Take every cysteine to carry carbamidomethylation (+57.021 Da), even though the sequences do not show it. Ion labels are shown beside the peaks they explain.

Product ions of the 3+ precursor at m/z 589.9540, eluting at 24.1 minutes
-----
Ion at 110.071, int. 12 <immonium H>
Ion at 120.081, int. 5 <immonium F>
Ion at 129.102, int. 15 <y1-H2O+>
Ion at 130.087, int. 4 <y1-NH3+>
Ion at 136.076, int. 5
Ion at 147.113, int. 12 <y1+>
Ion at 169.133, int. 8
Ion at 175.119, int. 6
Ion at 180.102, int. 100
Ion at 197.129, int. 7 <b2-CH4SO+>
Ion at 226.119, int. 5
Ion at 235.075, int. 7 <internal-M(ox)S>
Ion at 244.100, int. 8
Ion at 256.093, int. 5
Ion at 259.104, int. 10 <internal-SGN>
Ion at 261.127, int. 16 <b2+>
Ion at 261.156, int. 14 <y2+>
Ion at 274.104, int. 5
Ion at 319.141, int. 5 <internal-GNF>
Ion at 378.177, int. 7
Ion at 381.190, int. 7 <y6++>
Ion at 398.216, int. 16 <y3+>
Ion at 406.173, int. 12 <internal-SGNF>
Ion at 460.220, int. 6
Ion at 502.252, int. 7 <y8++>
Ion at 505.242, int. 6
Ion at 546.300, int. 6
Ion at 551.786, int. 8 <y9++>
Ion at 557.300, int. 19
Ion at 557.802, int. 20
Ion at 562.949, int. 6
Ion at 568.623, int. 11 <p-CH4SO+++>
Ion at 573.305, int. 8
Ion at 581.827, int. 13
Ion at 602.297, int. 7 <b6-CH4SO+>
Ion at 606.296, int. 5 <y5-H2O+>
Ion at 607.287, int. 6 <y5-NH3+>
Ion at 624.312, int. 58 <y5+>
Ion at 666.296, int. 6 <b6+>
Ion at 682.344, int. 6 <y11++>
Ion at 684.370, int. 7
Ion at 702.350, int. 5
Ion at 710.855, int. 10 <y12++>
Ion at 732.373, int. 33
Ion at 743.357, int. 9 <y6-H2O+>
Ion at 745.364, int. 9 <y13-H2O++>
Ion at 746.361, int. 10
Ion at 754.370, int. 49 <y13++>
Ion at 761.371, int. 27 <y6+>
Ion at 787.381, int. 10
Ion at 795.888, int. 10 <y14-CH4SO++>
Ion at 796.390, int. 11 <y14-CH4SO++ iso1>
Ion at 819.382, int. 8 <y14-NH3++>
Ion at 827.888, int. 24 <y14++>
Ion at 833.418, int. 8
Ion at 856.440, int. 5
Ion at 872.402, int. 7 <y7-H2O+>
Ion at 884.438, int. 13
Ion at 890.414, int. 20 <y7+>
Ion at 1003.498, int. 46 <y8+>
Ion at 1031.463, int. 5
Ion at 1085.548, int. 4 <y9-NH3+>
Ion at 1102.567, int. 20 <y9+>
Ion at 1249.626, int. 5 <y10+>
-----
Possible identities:
1. IM(ox)SGNFVLEHPEHNK, probability 0.99
Molecular formula: C77H118N22O24S; Calculated monoisotopic mass: 1766.8410 Da; Mass error: -0.5 ppm; Protein: Toxin-antitoxin system YwqK family antitoxin (CUC04_01625, A0A2G9IEN7); Residues whose order the peaks leave open: P11-E12

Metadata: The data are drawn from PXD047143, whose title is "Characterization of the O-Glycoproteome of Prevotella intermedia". Source organism: Prevotella intermedia ATCC 25611 = DSM 20706. The sample: strain: ATCC 25611. Digestion protease: trypsin. Data acquired on Orbitrap Fusion Lumos.